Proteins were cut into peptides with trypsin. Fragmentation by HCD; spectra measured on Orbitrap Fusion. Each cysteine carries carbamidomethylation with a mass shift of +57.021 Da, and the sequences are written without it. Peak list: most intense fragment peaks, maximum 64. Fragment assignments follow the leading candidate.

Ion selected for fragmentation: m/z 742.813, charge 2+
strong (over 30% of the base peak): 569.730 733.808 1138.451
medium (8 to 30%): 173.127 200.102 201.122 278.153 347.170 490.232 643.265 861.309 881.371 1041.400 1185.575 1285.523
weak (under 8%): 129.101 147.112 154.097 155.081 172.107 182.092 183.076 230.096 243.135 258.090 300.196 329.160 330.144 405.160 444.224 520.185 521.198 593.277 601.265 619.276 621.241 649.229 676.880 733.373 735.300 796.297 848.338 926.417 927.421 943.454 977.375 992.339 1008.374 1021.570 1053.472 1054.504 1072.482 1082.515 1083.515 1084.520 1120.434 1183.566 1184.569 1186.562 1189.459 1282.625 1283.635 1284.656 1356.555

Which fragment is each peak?
y1	147.112
y2	278.153
y4	490.232
y5	619.276
y7	881.371
y8	1041.400
y8++	521.198
y9	1138.451
y9++	569.730
y10	1285.523
y10++	643.265
y11	1356.555
b2	200.102
b3	347.170
b4	444.224
y1-H2O	129.101
y5-H2O	601.265
y9-H2O	1120.434
b2-H2O	182.092
b2-NH3	183.076
b3-H2O	329.160
b3-NH3	330.144
b7-H2O	848.338
b8-H2O	977.375
b10-H2O	1189.459
a2	172.107
p-H2O++	733.808
PC-CO internal	230.096
PC internal	258.090
FPC internal	405.160
PCFD internal	520.185
PCFDE internal	649.229

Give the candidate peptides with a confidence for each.
QAFPCFDEPDMK [firm, 99%]

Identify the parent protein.
Aminopeptidase (pepN, A0A0D8FXE1), residues 136 to 147.

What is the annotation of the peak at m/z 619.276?
That's y5 at m/z 619.276, in other words the last 5 residues (EPDMK), charge 1+.

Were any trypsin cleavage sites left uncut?
No missed cleavages.